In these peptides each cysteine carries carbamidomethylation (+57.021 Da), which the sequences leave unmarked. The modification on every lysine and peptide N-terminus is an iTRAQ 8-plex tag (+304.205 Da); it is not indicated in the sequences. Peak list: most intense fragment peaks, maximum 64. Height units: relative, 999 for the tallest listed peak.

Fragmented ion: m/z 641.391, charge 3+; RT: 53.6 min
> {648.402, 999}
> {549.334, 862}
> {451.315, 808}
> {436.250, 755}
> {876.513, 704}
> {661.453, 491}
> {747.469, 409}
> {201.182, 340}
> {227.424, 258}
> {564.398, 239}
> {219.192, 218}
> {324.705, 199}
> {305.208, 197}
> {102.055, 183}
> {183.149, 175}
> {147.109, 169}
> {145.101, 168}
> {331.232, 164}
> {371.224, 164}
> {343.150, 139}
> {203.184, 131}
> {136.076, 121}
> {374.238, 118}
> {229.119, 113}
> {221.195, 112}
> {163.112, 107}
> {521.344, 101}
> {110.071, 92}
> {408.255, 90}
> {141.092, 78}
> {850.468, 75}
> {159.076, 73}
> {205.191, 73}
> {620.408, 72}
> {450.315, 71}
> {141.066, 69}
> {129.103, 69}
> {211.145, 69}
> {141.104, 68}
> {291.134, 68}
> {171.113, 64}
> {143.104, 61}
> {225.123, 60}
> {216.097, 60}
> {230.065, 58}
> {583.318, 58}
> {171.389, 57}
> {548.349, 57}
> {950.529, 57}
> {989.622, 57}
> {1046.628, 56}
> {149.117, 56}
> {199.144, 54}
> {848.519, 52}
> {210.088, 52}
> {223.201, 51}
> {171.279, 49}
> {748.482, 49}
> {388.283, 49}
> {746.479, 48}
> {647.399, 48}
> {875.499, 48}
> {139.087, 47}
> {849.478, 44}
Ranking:
* MIVVELGTNPLK 0.99
Matched intensity: 61%
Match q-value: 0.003
Precursor neutral mass: 1921.151 Da
Order not shown by the fragments: L6-N9
Peak annotations:
  102.055 imm. E
  141.066 internal-GT-H2O
  159.076 internal-GT
  171.113 internal-LG
  199.144 internal-VV
  216.097 internal-TN
  229.119 internal-VE
  305.208 cleaved tag
  331.232 y_3++
  408.255 a_1
  436.250 b_1
  451.315 y_1
  521.344 a_2
  549.334 b_2
  564.398 y_2
  620.408 a_3
  648.402 b_3
  661.453 y_3
  747.469 b_4
  848.519 a_5
  876.513 b_5

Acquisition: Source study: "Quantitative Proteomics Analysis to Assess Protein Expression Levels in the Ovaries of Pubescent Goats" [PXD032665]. The sample is from Capra hircus. Recorded for this sample: strain: Anhui white goat; material: ovary; itraq mix: prepubertal and pubertal ovaries. Digestion was done with trypsin. MS used: Q Exactive HF.